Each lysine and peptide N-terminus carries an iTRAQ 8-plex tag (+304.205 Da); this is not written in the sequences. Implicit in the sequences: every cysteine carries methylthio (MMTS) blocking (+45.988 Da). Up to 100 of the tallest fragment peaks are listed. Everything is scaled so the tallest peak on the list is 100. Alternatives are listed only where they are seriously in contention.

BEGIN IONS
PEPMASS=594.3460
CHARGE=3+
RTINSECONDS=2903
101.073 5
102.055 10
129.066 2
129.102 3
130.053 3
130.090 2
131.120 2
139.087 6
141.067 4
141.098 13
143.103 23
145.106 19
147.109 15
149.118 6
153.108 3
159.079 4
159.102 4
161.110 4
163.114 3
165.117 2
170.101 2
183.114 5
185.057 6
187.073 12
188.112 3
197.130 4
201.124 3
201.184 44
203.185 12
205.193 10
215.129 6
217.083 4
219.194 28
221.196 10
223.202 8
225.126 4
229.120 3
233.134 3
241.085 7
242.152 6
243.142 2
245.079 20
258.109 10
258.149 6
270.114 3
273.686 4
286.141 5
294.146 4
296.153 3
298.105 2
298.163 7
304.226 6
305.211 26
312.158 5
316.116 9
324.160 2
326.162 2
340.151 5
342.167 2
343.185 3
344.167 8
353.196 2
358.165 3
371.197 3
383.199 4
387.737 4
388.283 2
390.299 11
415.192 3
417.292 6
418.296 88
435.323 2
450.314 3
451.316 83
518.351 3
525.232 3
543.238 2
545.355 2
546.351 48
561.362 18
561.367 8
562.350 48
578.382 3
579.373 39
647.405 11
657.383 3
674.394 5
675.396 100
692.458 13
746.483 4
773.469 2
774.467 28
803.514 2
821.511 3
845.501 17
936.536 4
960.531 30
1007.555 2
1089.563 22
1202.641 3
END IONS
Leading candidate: IQEVADELQK (near certain, 99%)
Modified residues: only the fixed ones; Elemental formula: C64[13C]14H133N19[15N]2O25; Error: -1.7 ppm; Share of listed intensity explained: 57%; Backbone bonds with an ion: 9 of 9; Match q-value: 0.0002; From protein: ADP-ribosylation factor 4 (ARF4, P18085); Organism: Homo sapiens
Labelled peaks:
451.316: y1
579.373: y2
692.458: y3
821.511: y4
936.536: y5
1007.555: y6
418.296: b1
546.351: b2
675.396: b3
774.467: b4
845.501: b5
960.531: b6
1089.563: b7
1202.641: b8
561.362: y2-H2O
562.350: y2-NH3
657.383: b3-H2O
390.299: a1
518.351: a2
647.405: a3
258.109: QE internal
286.141: VAD internal
102.055: imm(E)
305.211: tag ion

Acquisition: This one is from Homo sapiens. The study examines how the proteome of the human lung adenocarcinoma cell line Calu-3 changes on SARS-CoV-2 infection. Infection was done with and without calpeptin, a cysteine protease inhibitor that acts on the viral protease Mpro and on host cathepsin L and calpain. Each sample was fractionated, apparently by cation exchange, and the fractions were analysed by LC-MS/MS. Conditions of this sample: strain: Calu-3; material: cells. The digestion used trypsin. Instrument = TripleTOF 5600.